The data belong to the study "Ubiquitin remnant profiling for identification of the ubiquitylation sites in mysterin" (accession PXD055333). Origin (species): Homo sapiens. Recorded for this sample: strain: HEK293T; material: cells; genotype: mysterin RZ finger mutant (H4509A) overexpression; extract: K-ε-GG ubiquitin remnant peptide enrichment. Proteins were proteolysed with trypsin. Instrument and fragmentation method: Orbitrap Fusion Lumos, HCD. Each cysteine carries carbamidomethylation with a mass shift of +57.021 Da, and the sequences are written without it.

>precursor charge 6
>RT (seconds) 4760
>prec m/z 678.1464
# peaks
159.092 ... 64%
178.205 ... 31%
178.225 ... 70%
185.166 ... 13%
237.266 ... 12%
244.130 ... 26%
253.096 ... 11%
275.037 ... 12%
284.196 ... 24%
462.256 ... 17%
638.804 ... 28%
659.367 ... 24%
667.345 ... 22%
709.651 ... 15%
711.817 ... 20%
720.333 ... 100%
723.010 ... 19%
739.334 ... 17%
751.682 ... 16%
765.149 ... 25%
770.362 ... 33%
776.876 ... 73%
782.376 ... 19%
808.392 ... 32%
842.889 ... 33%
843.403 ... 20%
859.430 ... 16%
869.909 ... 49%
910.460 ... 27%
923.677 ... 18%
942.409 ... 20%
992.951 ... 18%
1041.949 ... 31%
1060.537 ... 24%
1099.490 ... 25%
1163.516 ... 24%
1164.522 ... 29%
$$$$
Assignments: 159.092 (W immonium), 244.130 (b_3), 253.096 (internal DH), 638.804 (y_10^2), 667.345 (y_5), 709.651 (b_18^3), 711.817 (y_11-17^2), 720.333 (y_11^2), 776.876 (y_12^2), 782.376 (y_6), 869.909 (y_13^2), 910.460 (y_7), 1099.490 (b_19^2), 1163.516 (b_20^2)
Rank 1: SGVMSEK[GG]DHMVTMHDVLDAQWLYDNHKDESYLR - 90%
Modifications: a diglycine remnant of ubiquitin on K7; Molecular formula: C174H263N49O58S3; Precursor mass error: +1.2 ppm; Intensity explained: 48%; Backbone bonds with an ion: 10 of 32; Protein match: H/ACA ribonucleoprotein complex subunit DKC1 (DKC1, O60832); Protein positions: 251-283; Organism: Homo sapiens; Observed mass: 4062.835 Da